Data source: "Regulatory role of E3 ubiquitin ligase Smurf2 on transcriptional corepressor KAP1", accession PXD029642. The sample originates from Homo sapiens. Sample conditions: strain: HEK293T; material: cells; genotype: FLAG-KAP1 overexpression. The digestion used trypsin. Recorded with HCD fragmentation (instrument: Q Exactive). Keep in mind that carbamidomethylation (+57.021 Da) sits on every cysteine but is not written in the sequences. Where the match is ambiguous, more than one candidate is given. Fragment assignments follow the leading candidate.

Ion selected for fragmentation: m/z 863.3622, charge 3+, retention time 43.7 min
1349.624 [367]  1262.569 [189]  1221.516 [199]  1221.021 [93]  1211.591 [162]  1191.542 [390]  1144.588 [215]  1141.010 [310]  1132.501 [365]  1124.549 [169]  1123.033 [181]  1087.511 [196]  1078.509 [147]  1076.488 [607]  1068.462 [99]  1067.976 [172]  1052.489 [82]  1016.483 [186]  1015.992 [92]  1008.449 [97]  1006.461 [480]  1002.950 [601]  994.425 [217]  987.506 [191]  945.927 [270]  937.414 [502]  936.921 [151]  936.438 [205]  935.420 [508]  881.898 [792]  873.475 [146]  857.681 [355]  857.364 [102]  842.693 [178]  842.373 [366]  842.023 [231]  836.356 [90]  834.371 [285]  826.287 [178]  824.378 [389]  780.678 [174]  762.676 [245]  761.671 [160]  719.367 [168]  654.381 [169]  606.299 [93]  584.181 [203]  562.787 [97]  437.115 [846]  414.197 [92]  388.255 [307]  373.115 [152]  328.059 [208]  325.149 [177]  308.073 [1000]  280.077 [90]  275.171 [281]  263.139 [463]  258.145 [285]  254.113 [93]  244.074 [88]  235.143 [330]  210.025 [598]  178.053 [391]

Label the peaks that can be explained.
y2 +QK at 275.17, y3 +L at 388.26, y7 at 873.48, y8 +N at 987.51, y9 +H at 1124.55, y9²⁺ at 562.79, y10 +S at 1211.59, y10²⁺ at 606.30, y14²⁺ at 824.38, y15²⁺ +N(deam) at 881.90, y16²⁺ +Q at 945.93, y17²⁺ +N at 1002.95, y18²⁺ +F at 1076.49, y19²⁺ +E at 1141.01, y20²⁺ +C at 1221.02, b2 +M(ox)C at 308.07, b3 +E at 437.12, b4 +F at 584.18, b6 +NQ at 826.29, y2-NH3 at 258.15, y16-H2O²⁺ at 936.92, y16-NH3²⁺ at 937.41, y17-NH3²⁺ at 994.43, y18-NH3²⁺ at 1067.98, y19-NH3²⁺ at 1132.50, b2-CH4SO at 244.07, b3-CH4SO at 373.12, a2 at 280.08, prec-CH4SO³⁺ at 842.02, prec-H2O³⁺ at 857.36, prec-NH3³⁺ at 857.68, y20²⁺ isotope at 1221.52

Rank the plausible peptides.
M(ox)CEFNQN(deam)GDTYSHNEENILQK
Confidence: secure

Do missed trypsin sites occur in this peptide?
The peptide contains none.

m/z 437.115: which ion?
m/z 437.115 is assigned as b3, that is, the first 3 residues (MCE), charge 1+.

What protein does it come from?
RB-associated KRAB zinc finger protein (RBAK, Q9NYW8), residues 177 to 197.